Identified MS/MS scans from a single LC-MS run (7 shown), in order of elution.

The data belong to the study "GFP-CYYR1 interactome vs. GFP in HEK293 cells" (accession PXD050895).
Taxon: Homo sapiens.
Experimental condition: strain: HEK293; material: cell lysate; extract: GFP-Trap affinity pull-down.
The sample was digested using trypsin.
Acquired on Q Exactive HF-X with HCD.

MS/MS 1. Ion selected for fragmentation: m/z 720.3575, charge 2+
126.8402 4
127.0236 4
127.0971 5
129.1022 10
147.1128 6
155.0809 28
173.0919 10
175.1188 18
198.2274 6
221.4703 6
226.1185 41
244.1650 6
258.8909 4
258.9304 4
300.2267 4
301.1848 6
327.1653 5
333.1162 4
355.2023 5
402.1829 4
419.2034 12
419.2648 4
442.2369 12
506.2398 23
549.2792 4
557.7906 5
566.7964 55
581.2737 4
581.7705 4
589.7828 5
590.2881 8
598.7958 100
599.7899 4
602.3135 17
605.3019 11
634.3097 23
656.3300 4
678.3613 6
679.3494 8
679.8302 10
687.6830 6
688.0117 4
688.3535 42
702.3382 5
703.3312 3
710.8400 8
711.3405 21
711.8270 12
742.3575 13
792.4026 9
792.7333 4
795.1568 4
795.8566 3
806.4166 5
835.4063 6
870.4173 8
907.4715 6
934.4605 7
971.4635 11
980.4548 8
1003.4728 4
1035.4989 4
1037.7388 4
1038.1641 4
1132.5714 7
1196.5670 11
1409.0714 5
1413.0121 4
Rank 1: ATAPQTQHVSPM(ox)R (almost certain)
Monoisotopic mass: 1438.6987 Da; Mass error: +1.2 ppm; Observed mass: 1438.700 Da
Identified fragments: 175.1188 is y1, 419.2034 is y3, 506.2398 is y4, 605.3019 is y5, 742.3575 is y6, 870.4173 is y7, 971.4635 is y8, 1196.5670 is y10, 598.7958 is y10(2+), 634.3097 is y11(2+), 173.0919 is b2, 835.4063 is b8, 934.4605 is b9, 402.1829 is y3-NH3, 442.2369 is y4-CH4SO, 678.3613 is y6-CH4SO, 806.4166 is y7-CH4SO, 907.4715 is y8-CH4SO, 1132.5714 is y10-CH4SO, 589.7828 is y10-H2O(2+), 590.2881 is y10-NH3(2+), 602.3135 is y11-CH4SO(2+), 155.0809 is b2-H2O, 226.1185 is b3-H2O, 1003.4728 is b10-H2O, 688.3535 is precursor-CH4SO(2+), 711.3405 is precursor-H2O(2+), 711.8270 is precursor-NH3(2+), 327.1653 is internal PQT

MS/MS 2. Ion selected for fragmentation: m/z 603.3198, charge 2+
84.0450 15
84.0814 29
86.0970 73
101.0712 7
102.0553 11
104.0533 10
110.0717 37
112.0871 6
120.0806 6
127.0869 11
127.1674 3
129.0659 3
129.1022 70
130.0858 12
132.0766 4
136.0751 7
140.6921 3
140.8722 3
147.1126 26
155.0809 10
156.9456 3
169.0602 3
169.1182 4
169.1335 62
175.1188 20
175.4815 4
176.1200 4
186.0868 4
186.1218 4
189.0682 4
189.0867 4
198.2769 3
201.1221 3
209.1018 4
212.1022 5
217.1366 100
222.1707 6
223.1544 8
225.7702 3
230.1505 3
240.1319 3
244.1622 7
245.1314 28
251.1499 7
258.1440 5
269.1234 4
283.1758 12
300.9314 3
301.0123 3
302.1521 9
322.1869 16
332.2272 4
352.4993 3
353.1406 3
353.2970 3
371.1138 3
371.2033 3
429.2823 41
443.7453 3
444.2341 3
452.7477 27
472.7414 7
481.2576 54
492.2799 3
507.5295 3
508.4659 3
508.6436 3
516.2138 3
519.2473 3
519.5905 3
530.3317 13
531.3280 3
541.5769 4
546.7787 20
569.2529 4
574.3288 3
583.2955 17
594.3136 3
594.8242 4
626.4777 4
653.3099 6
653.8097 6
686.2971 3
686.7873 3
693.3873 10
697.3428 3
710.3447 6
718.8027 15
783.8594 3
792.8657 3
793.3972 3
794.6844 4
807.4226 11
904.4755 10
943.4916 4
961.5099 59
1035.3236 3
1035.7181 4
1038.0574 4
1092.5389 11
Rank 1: IMGPNYTPGKK (almost certain)
Monoisotopic mass: 1204.6274 Da; Mass error: -2.0 ppm; Observed mass: 1204.625 Da
Identified fragments: 147.1126 is y1, 332.2272 is y3, 429.2823 is y4, 530.3317 is y5, 693.3873 is y6, 807.4226 is y7, 904.4755 is y8, 452.7477 is y8(2+), 961.5099 is y9, 481.2576 is y9(2+), 1092.5389 is y10, 546.7787 is y10(2+), 245.1314 is b2, 302.1521 is b3, 129.1022 is y1-H2O, 130.0858 is y1-NH3, 443.7453 is y8-H2O(2+), 444.2341 is y8-NH3(2+), 943.4916 is y9-H2O, 472.7414 is y9-NH3(2+), 217.1366 is a2, 594.3136 is precursor-H2O(2+), 127.0869 is internal GP-CO, 155.0809 is internal GP, 186.1218 is internal GK, 189.0682 is internal MG, 212.1022 is internal PN, 269.1234 is internal GPN, 283.1758 is internal PGK, 84.0814 is imm K-NH3, 86.0970 is imm L/I, 104.0533 is imm M, 136.0751 is imm Y

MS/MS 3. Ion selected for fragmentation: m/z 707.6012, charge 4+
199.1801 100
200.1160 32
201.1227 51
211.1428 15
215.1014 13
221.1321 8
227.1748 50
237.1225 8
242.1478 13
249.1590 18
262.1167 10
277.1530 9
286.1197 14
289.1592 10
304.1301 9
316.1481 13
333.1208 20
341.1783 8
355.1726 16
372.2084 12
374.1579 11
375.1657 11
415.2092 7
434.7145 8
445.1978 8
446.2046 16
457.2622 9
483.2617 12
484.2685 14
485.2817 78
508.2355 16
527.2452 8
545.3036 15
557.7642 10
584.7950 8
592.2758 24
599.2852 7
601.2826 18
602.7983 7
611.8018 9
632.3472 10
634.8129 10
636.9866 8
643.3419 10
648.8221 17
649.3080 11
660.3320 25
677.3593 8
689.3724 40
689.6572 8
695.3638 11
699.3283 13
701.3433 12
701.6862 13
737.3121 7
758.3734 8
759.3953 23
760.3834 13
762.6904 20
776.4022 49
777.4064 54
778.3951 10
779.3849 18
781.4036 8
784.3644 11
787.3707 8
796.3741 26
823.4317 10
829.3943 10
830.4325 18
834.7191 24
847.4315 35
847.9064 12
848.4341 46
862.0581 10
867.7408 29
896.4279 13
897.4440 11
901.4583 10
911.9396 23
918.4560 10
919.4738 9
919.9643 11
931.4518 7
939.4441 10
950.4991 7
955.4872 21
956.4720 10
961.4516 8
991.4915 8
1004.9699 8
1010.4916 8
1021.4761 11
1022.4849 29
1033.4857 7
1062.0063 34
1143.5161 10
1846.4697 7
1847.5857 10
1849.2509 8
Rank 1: IIVDTYGGWGAHGGGAFSGKDYTKVDR (highly likely)
Monoisotopic mass: 2826.3725 Da; Mass error: +1.1 ppm; Observed mass: 2826.376 Da
Identified fragments: 781.4036 is y6, 896.4279 is y7, 584.7950 is y10(2+), 779.3849 is y15(2+), 847.9064 is y16(2+), 911.9396 is y18(2+), 1004.9699 is y19(2+), 1033.4857 is y20(2+), 1062.0063 is y21(2+), 1143.5161 is y22(2+), 762.6904 is y22(3+), 796.3741 is y23(3+), 834.7191 is y24(3+), 867.7408 is y25(3+), 227.1748 is b2, 199.1801 is a2, 316.1481 is internal VDT, 508.2355 is internal KDYT
Probable co-eluting peptide: YILKQQQEEAEKPLQVAAVDSSVPR (4+), giving 277.1530 is b2, 545.3036 is y5, 660.3320 is y6, 759.3953 is y7, 830.4325 is y8

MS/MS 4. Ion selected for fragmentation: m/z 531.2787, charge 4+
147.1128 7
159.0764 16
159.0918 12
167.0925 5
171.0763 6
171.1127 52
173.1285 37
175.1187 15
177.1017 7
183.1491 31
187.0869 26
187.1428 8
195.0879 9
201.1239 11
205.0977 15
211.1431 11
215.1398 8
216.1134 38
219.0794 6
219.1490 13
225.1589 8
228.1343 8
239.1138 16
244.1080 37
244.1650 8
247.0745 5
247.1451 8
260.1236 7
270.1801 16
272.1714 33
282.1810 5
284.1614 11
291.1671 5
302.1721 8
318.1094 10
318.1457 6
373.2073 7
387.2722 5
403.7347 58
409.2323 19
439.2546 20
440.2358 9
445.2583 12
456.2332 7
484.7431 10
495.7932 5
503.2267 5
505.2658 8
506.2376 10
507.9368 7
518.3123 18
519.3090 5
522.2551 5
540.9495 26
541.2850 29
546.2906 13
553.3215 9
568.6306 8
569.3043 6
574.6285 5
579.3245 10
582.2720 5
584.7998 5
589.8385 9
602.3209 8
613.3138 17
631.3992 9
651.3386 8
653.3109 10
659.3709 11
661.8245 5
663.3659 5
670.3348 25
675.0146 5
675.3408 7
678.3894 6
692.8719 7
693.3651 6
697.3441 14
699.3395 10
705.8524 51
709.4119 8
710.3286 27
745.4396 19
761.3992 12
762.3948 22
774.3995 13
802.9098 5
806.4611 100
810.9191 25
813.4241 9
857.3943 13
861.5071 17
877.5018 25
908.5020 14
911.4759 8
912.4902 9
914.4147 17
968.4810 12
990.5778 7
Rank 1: VADMALHYANKYNIMLVR (highly likely)
Monoisotopic mass: 2121.0863 Da; Mass error: -0.3 ppm; Observed mass: 2121.086 Da
Identified fragments: 175.1187 is y1, 387.2722 is y3, 518.3123 is y4, 631.3992 is y5, 745.4396 is y6, 908.5020 is y7, 692.8719 is y11(2+), 761.3992 is y12(2+), 507.9368 is y12(3+), 569.3043 is y14(3+), 651.3386 is y16(3+), 675.0146 is y17(3+), 171.1127 is b2, 802.9098 is b14(2+)

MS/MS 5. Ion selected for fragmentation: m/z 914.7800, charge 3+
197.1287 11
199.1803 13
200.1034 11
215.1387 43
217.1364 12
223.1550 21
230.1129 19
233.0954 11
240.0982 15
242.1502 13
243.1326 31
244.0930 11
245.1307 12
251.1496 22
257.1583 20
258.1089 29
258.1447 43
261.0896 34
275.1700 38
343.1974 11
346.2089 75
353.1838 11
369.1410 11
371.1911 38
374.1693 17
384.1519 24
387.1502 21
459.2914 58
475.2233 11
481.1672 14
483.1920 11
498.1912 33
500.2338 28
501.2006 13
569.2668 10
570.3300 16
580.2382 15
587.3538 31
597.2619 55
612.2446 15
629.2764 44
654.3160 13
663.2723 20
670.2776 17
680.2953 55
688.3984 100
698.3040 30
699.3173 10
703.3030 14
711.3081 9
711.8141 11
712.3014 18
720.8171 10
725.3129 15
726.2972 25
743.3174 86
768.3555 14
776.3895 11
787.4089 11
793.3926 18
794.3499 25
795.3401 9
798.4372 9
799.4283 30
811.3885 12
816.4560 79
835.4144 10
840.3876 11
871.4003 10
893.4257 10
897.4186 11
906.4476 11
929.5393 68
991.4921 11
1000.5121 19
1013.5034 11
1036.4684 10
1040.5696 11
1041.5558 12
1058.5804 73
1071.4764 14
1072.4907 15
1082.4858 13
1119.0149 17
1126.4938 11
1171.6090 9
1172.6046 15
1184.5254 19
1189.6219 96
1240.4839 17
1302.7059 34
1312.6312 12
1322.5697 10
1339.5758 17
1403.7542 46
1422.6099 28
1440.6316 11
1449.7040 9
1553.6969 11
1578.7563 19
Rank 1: LEQEENPGNDNVTIMELQTQLAQK (almost certain)
Monoisotopic mass: 2741.3178 Da; Mass error: +0.1 ppm; Observed mass: 2741.318 Da
Identified fragments: 275.1700 is y2, 346.2089 is y3, 459.2914 is y4, 587.3538 is y5, 688.3984 is y6, 816.4560 is y7, 929.5393 is y8, 1058.5804 is y9, 1189.6219 is y10, 1302.7059 is y11, 1403.7542 is y12, 1000.5121 is y18(2+), 243.1326 is b2, 371.1911 is b3, 500.2338 is b4, 629.2764 is b5, 743.3174 is b6, 1339.5758 is b12, 1440.6316 is b13, 1553.6969 is b14, 257.1583 is y2-H2O, 258.1447 is y2-NH3, 570.3300 is y5-NH3, 798.4372 is y7-H2O, 799.4283 is y7-NH3, 1040.5696 is y9-H2O, 1041.5558 is y9-NH3, 1171.6090 is y10-H2O, 1172.6046 is y10-NH3, 991.4921 is y18-H2O(2+), 353.1838 is b3-H2O, 612.2446 is b5-NH3, 725.3129 is b6-H2O, 726.2972 is b6-NH3, 1422.6099 is b13-H2O, 215.1387 is a2, 343.1974 is a3, 200.1034 is internal AQ, 217.1364 is internal IM-CO, 230.1129 is internal QT, 233.0954 is internal ME-CO, 240.0982 is internal EQ-H2O, 242.1502 is internal LQ, 244.0930 is internal EN, 245.1307 is internal IM, 258.1089 is internal EQ, 261.0896 is internal ME, 369.1410 is internal EQE-H2O, 384.1519 is internal PGND, 387.1502 is internal EQE, 475.2233 is internal TIME, 498.1912 is internal PGNDN, 597.2619 is internal PGNDNV

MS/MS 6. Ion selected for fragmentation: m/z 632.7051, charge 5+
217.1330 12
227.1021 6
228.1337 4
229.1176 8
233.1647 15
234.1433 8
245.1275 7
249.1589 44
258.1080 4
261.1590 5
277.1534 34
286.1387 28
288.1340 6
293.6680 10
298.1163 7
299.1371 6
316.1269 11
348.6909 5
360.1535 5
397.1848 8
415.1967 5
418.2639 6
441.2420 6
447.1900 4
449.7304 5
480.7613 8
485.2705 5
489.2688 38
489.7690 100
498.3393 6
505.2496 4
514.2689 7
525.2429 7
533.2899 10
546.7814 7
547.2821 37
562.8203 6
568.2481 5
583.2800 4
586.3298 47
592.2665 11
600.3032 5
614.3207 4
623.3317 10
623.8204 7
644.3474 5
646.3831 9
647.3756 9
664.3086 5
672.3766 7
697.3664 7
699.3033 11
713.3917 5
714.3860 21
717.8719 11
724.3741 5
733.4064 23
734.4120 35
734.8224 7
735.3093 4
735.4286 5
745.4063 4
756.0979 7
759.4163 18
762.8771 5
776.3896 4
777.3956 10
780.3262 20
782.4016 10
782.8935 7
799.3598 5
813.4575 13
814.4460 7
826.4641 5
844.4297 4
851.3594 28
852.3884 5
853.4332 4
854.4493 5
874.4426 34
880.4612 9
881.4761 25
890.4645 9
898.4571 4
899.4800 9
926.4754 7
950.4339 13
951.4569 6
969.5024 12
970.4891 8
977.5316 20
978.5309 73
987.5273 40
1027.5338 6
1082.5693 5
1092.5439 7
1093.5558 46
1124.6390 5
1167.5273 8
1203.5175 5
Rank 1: GHPEFSTNRQQDAQEFFLHLINM(ox)VER (highly likely)
Monoisotopic mass: 3158.4992 Da; Mass error: -3.2 ppm; Observed mass: 3158.489 Da
Identified fragments: 664.3086 is y5, 777.3956 is y6, 890.4645 is y7, 1027.5338 is y8, 514.2689 is y8(2+), 644.3474 is y10(2+), 717.8719 is y11(2+), 782.4016 is y12(2+), 568.2481 is b5, 699.3033 is b12(2+), 734.8224 is b13(2+), 600.3032 is y5-CH4SO, 713.3917 is y6-CH4SO
Probable co-eluting peptide: GIDPFSLDALSK (2+), giving 234.1433 is y2, 286.1387 is b3, 418.2639 is y4, 533.2899 is y5, 733.4064 is y7, 977.5316 is y9

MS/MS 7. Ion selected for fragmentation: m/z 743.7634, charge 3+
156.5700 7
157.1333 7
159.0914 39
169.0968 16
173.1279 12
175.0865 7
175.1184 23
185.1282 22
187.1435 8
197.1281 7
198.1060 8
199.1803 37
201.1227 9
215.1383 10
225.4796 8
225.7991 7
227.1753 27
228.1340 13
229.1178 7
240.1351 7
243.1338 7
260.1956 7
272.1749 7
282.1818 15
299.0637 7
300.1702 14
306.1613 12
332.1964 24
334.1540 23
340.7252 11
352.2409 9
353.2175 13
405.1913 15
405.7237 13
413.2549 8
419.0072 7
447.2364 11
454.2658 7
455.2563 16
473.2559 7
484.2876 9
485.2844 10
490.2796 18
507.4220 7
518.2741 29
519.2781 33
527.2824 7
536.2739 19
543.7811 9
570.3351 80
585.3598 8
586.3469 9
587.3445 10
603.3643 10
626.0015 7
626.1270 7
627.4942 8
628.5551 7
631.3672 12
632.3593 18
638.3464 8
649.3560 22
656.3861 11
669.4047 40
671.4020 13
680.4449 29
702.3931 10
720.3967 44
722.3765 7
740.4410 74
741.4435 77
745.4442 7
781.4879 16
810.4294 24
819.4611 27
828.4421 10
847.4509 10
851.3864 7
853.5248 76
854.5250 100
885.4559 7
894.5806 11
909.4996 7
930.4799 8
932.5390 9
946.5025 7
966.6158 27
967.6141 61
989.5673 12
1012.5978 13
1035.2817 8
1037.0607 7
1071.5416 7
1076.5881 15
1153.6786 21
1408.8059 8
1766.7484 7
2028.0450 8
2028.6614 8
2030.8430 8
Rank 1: IIPAIATTTATVSGLVALEM(ox)IK (almost certain)
Monoisotopic mass: 2228.2702 Da; Mass error: -0.8 ppm; Observed mass: 2228.268 Da
Identified fragments: 260.1956 is y2, 536.2739 is y4, 649.3560 is y5, 720.3967 is y6, 819.4611 is y7, 932.5390 is y8, 989.5673 is y9, 1076.5881 is y10, 227.1753 is b2, 781.4879 is b8, 1153.6786 is b12, 585.3598 is y5-CH4SO, 702.3931 is y6-H2O, 1012.5978 is y10-CH4SO, 909.4996 is y18-NH3(2+), 199.1803 is a2
Probable co-eluting peptide: LAFWLLAVPAVGAR (2+), giving 175.1184 is y1, 185.1282 is b2, 332.1964 is b3, 518.2741 is b4, 570.3351 is y6, 669.4047 is y7, 740.4410 is y8, 853.5248 is y9